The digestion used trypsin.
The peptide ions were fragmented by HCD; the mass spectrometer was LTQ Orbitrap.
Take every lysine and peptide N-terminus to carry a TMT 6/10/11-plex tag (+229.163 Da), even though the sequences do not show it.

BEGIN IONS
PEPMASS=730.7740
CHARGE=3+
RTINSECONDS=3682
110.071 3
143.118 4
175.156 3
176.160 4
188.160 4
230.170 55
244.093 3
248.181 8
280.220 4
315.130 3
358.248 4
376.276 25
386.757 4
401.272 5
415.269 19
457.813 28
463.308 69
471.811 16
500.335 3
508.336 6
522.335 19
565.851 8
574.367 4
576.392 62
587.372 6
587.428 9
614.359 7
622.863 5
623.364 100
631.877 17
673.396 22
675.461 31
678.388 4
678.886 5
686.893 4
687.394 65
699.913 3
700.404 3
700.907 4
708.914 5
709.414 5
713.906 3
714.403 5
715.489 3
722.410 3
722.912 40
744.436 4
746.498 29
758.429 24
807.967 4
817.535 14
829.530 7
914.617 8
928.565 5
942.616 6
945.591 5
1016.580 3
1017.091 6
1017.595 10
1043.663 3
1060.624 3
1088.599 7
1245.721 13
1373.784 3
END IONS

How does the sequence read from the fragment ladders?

The 3+ precursor at m/z 730.7740 corresponds to a neutral mass of 2189.300 Da.

y series, read from the C-terminus, beginning at water plus a proton (19.018):
y1 376.276: +357.258 = K(+229.16)
y2 463.308: +87.032 = S
y3 576.392: +113.084 = L/I
y4 675.461: +99.069 = V
y5 746.498: +71.037 = A
y6 817.535: +71.037 = A
y7 945.591: +128.056 = Q
y8 1060.624: +115.033 = D
Intact peptide (MH+) less the final y ion: 1129.68 = an unread stretch

The b series goes from the N-terminus, and its starting value is a proton (1.007):
b1 587.428: +586.421 = K(+229.16) with the terminal +229.16
b2 715.489: +128.061 = Q
b? 829.530: +114.041 = a gap consistent with N, or G + G
b? 942.616: +113.086 = L/I
b? 1043.663: +101.047 = T
b? 1245.721: +202.058 = a gap that may be A + M, or C + V, or D + S (this step gives no order)
b? 1373.784: +128.063 = Q

Across the two ladders, b 1043.663 to the complement of y 1060.624: 87.03 = S

Together the steps give KQ[114.041]LTSDQAAVLSK, with each open stretch written as its mass. I and L are not distinguished.

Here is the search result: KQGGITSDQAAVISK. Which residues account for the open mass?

114.041 = GG (calculated 114.043)
The whole peptide comes to 2189.299 Da, against 2189.300 measured.

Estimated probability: 99%
Explained peaks:
376.28 y1
463.31 y2
576.39 y3
675.46 y4
746.50 y5
817.54 y6
945.59 y7
1060.62 y8
587.43 b1
715.49 b2
358.25 b2++
386.76 b3++
829.53 b4
415.27 b4++
942.62 b5
471.81 b5++
1043.66 b6
522.34 b6++
565.85 b7++
1245.72 b8
623.36 b8++
1373.78 b9
687.39 b9++
722.91 b10++
758.43 b11++
807.97 b12++
928.57 y7-NH3
700.91 y12-H2O++
614.36 b8-H2O++
678.39 b9-H2O++
678.89 b9-NH3++
713.91 b10-H2O++
714.40 b10-NH3++
914.62 a5
244.09 internal DQ
315.13 internal DQA
230.17 whole tag